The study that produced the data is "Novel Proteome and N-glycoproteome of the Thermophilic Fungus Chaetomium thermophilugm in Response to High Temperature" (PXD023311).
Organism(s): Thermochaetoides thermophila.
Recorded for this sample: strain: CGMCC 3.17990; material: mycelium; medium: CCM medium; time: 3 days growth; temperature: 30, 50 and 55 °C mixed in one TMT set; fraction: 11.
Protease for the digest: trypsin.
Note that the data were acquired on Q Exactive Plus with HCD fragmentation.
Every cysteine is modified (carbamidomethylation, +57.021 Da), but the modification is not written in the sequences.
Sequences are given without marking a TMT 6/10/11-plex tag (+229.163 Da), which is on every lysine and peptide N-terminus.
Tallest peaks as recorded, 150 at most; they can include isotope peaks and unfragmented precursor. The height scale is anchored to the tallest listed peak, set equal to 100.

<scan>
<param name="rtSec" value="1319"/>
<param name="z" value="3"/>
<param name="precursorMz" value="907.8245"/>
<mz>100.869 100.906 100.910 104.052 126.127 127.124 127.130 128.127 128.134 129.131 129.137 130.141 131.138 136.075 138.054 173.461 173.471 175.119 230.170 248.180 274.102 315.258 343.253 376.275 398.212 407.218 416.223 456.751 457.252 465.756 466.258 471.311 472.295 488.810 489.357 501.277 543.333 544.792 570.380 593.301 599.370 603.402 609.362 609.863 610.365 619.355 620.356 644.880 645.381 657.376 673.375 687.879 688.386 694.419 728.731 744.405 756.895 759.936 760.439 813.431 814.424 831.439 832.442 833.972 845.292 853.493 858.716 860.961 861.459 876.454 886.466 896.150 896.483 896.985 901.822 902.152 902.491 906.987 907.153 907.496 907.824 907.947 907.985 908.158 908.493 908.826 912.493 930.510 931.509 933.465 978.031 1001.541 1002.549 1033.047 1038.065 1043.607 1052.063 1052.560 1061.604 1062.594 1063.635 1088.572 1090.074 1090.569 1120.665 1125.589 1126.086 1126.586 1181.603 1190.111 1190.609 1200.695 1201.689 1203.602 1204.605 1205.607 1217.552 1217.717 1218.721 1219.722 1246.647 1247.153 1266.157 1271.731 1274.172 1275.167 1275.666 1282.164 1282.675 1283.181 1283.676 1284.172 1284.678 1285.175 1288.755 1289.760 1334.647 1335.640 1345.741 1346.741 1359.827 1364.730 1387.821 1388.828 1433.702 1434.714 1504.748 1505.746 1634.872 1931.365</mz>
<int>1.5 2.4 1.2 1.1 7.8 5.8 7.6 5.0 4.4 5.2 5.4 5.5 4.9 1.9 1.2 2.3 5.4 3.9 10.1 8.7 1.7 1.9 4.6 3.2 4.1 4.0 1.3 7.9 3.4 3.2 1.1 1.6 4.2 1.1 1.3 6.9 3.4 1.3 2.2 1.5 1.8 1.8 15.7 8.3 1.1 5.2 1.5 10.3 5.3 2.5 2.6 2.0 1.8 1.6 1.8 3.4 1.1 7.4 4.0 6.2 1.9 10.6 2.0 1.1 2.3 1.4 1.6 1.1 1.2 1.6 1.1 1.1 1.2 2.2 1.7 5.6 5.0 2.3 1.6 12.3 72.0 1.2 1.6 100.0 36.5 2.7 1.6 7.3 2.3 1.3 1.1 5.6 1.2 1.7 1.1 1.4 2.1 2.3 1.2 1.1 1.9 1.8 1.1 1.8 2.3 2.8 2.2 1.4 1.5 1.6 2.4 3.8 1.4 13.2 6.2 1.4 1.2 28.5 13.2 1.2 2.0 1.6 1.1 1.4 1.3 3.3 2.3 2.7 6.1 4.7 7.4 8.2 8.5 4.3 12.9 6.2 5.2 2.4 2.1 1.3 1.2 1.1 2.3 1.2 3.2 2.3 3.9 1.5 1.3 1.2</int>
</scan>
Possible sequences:
* LEANSSVASDMVAPGSKPIYAR [0.99]
PTMs: only the fixed ones
Molecular formula: C113[13C]8H199N29[15N]2O37S
Calculated mass: 2720.4573 Da
Precursor mass error: -2.1 ppm
Explained intensity: 75%
Protein: Folylpolyglutamate synthase (CTHT_0073840, G0SHY7)
Residues: 133-154
Species: Chaetomium thermophilum
Neutral mass: 2720.452 Da
Order taken from the database: P18-A21
Explained peaks:
- Imm-M, 104.052
- reporter ion, 126.127
- reporter ion, 127.124
- reporter ion, 127.130
- reporter ion, 128.127
- reporter ion, 128.134
- reporter ion, 129.131
- reporter ion, 129.137
- reporter ion, 130.141
- reporter ion, 131.138
- Imm-Y, 136.075
- y1, 175.119
- whole tag, 230.170
- int(ASD), 274.102
- a1, 315.258
- b1, 343.253
- b2, 472.295
- y6²⁺, 488.810
- b3, 543.333
- int(PGSK), 599.370
- y9²⁺, 609.362
- y9²⁺ M+1, 609.863
- y9²⁺ M+2, 610.365
- y5, 619.355
- y5 M+1, 620.356
- y10²⁺, 644.880
- y10²⁺ M+1, 645.381
- b4, 657.376
- y11²⁺, 694.419
- b5, 744.405
- y12²⁺, 759.936
- y12²⁺ M+1, 760.439
- b6-H2O, 813.431
- b6, 831.439
- b6 M+1, 832.442
- y14²⁺, 860.961
- y14²⁺ M+1, 861.459
- prec-H2O³⁺, 901.822
- prec-NH3³⁺, 902.152
- prec-NH3³⁺ M+1, 902.491
- prec³⁺, 907.824
- prec³⁺ M+1, 908.158
- prec³⁺ M+2, 908.493
- prec³⁺ M+3, 908.826
- b7-H2O, 912.493
- b7, 930.510
- b7 M+1, 931.509
- b8, 1001.541
- b8 M+1, 1002.549
- y18²⁺, 1033.047
- b17²⁺, 1052.063
- b17²⁺ M+1, 1052.560
- y7, 1063.635
- b9, 1088.572
- y19²⁺, 1090.074
- y19²⁺ M+1, 1090.569
- y8, 1120.665
- y20²⁺, 1125.589
- y20²⁺ M+1, 1126.086
- y20²⁺ M+2, 1126.586
- y21-NH3²⁺, 1181.603
- y21²⁺, 1190.111
- y21²⁺ M+1, 1190.609
- y9-NH3, 1200.695
- y9-NH3 M+1, 1201.689
- b10, 1203.602
- b10 M+1, 1204.605
- b10 M+2, 1205.607
- y9, 1217.717
- y9 M+1, 1218.721
- y9 M+2, 1219.722
- y10-NH3, 1271.731
- b21²⁺, 1274.172
- y10, 1288.755
- y10 M+1, 1289.760
- b11, 1334.647
- b11 M+1, 1335.640
- y11, 1387.821
- y11 M+1, 1388.828
- b12, 1433.702
- b12 M+1, 1434.714
- b13, 1504.748
- b13 M+1, 1505.746